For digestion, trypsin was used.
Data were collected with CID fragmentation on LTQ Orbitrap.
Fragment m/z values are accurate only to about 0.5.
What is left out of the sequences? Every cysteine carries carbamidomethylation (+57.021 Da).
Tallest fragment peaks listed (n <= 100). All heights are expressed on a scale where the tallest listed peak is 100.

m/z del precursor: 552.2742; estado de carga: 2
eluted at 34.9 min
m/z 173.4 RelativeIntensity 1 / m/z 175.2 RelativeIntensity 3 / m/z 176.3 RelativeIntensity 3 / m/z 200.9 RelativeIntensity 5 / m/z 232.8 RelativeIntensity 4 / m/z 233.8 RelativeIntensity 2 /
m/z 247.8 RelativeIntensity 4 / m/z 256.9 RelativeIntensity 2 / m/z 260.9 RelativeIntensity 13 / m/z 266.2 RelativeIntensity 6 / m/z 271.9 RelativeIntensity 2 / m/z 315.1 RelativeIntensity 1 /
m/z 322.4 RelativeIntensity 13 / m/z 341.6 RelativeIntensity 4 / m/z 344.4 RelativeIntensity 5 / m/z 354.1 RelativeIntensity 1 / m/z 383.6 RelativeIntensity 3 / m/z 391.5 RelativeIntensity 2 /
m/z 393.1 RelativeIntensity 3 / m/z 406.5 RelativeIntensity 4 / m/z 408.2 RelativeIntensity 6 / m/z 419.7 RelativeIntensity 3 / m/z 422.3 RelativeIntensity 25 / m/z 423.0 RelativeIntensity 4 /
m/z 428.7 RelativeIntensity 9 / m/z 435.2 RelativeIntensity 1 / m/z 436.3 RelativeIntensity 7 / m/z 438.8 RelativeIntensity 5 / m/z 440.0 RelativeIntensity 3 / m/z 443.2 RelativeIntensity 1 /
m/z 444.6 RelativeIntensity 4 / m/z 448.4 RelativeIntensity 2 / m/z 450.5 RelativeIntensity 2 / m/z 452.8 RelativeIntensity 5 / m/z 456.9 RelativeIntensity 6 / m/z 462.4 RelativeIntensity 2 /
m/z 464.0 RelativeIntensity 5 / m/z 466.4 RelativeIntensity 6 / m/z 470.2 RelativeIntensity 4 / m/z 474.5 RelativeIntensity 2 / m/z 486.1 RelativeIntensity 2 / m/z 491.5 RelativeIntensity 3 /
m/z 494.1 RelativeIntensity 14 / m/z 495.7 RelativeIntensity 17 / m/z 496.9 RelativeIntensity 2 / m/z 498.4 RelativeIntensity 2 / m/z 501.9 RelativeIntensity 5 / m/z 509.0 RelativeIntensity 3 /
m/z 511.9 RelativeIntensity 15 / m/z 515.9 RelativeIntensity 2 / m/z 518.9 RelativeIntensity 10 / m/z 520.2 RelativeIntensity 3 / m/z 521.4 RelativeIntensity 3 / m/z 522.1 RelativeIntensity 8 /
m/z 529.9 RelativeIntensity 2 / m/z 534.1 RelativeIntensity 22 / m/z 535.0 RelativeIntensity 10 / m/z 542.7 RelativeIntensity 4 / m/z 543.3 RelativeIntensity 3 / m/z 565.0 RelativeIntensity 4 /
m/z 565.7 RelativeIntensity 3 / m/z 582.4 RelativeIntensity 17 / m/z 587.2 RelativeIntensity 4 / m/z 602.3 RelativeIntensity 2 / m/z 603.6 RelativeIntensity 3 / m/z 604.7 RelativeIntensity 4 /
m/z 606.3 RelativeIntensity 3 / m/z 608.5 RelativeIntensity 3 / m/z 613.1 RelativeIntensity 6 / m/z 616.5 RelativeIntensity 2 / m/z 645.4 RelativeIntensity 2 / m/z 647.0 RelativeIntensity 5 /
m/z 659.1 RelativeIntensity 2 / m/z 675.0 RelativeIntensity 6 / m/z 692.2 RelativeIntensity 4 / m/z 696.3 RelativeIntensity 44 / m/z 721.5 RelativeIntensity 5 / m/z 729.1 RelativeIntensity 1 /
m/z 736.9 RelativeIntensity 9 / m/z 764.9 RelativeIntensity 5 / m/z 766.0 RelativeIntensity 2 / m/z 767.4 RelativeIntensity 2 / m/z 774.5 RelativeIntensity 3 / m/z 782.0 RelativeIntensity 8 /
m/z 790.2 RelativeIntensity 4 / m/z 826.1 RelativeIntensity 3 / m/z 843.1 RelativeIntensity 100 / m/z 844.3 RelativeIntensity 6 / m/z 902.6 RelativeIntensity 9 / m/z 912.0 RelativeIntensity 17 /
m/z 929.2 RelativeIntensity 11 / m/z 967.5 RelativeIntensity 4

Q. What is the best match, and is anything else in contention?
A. LFM[Oxidation]NPYFR
Confidence: almost certain
Runners-up: none

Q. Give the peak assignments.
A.
175.2: y1
322.4: y2
582.4: y4
696.3: y5
843.1: y6
422.3: y6++
495.7: y7++
260.9: b2
408.2: b3
522.1: b4
929.2: b7
494.1: a4
844.3: y6 isotope